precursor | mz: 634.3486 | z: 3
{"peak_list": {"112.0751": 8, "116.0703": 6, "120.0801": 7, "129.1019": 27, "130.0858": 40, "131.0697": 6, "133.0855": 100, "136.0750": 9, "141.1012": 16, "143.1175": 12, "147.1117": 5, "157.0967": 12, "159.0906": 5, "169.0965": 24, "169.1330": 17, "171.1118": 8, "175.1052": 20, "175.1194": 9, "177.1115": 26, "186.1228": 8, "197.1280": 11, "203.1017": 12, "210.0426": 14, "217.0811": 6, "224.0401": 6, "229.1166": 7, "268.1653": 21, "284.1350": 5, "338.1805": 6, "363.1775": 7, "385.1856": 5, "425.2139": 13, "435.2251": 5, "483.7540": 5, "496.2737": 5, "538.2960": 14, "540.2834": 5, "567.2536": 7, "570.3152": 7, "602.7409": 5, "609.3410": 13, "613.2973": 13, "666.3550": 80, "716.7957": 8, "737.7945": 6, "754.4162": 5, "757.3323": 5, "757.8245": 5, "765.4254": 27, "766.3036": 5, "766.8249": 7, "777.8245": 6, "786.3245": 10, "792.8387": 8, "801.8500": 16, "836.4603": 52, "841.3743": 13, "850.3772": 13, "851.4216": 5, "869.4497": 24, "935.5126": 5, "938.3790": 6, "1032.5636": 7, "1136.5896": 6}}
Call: AGKPWTLDPVAVGALSYR
Confidence in the match: very high
Lower-ranked matches: none close
Modified residues: none
Chemical formula: C88H137N23O24
Error: +1.7 ppm
Explained intensity: 41%
Neutral mass: 1900.024 Da
Residues the ladder does not order: A1-W5, T6-L7
Annotation: 120.0801 b3-H2O++, 136.0750 imm. Y, 159.0906 imm. W, 169.0965 b4-NH3++, 175.1194 y1, 268.1653 internal PVA, 338.1805 y2, 385.1856 internal PWT, 425.2139 y3, 435.2251 b8++, 483.7540 b9++, 538.2960 y4, 540.2834 b5, 609.3410 y5, 613.2973 internal PWTLD, 666.3550 y6, 754.4162 b7, 765.4254 y7, 836.4603 y8, 869.4497 b8, 935.5126 y9, 1032.5636 y10, 1136.5896 b11

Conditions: The peptides come from proteins digested with trypsin. Measurements were performed with Q Exactive HF as the instrument.